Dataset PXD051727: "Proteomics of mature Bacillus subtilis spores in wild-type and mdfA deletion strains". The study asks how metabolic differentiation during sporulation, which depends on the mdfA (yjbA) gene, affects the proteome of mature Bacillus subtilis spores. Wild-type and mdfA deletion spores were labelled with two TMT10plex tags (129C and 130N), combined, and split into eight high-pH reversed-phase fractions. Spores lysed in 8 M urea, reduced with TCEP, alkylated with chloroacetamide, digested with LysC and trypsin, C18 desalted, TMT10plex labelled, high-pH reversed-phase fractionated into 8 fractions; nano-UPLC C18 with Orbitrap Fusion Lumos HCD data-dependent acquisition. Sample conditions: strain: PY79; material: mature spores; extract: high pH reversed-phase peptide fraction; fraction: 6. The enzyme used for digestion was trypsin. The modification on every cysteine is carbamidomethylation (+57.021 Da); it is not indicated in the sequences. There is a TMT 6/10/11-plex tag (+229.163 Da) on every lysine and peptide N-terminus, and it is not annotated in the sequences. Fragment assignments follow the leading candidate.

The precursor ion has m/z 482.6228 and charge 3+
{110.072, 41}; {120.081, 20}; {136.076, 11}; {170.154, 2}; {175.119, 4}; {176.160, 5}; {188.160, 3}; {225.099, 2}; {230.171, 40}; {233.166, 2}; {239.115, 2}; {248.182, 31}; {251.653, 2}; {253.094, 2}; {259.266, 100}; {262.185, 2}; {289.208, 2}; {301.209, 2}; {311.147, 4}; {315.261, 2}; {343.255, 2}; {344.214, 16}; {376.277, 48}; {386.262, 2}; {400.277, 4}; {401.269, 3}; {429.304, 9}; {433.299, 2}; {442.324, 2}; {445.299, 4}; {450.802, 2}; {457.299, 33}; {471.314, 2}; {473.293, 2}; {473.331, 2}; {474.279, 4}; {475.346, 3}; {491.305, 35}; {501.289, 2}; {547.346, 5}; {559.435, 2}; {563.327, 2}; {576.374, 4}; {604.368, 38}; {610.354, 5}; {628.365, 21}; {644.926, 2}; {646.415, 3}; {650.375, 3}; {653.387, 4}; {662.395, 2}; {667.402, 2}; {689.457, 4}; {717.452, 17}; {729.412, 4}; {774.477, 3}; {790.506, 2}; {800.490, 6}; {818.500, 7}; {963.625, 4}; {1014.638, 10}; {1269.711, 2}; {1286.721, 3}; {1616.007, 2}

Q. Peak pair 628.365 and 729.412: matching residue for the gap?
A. The peaks are 101.047 apart, matching threonine (T) with residue mass 101.048.

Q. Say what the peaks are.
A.
  376.28 y1+
  491.31 y2+
  628.37 y3+
  729.41 y4+
  344.21 b1+
  457.30 b2+
  604.37 b3+
  717.45 b4+
  818.50 b5+
  473.29 y2-H2O+
  474.28 y2-NH3+
  610.35 y3-H2O+
  800.49 b5-H2O+
  429.30 a2+
  576.37 a3+
  689.46 a4+
  790.51 a5+
  225.10 internal HD-CO
  239.12 internal TH
  253.09 internal HD
  110.07 immonium H
  120.08 immonium F
  230.17 cleaved tag

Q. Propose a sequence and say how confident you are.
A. NIFLTHDK (confidence 0.99)

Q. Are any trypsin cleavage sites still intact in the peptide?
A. Missed cleavages: none.

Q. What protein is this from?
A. Penicillin-binding protein 1F (pbpF, P38050), residues 129 to 136.

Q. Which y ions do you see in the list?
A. y1, y2, y3 and y4.

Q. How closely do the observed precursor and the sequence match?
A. +1.5 ppm, based on a calculated m/z of 482.6221.